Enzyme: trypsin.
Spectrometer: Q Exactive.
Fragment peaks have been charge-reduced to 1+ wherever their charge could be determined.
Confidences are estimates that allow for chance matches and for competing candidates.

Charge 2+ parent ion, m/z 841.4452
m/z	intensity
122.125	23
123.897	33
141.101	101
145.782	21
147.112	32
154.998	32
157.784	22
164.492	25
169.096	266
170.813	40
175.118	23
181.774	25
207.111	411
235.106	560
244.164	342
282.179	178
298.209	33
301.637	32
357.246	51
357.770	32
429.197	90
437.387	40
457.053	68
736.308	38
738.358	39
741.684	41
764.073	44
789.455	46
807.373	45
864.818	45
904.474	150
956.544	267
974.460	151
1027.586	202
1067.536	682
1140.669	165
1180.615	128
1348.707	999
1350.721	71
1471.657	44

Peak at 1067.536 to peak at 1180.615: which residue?
Between the peaks lies a gap of 113.079, matching leucine or isoleucine (L/I), for which the residue mass is 113.084.

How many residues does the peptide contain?
Peptide length = 15 residues.

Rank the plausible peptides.
SFVPAIYDMTVTIPK
Probability correct: 99%

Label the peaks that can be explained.
147.112 = y1 +K; 244.164 = y2 +P; 357.246 = y3 +I; 789.455 = y7; 904.474 = y8 +D; 1067.536 = y9 +Y; 1180.615 = y10 +I; 1348.707 = y12 +PA; 235.106 = b2 +SF; 207.111 = a2; 141.101 = internal PA-28; 169.096 = internal PA; 282.179 = internal PAI

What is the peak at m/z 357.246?
The annotation at m/z 357.246 is y3, which stands for the last 3 residues (IPK), charge 1+.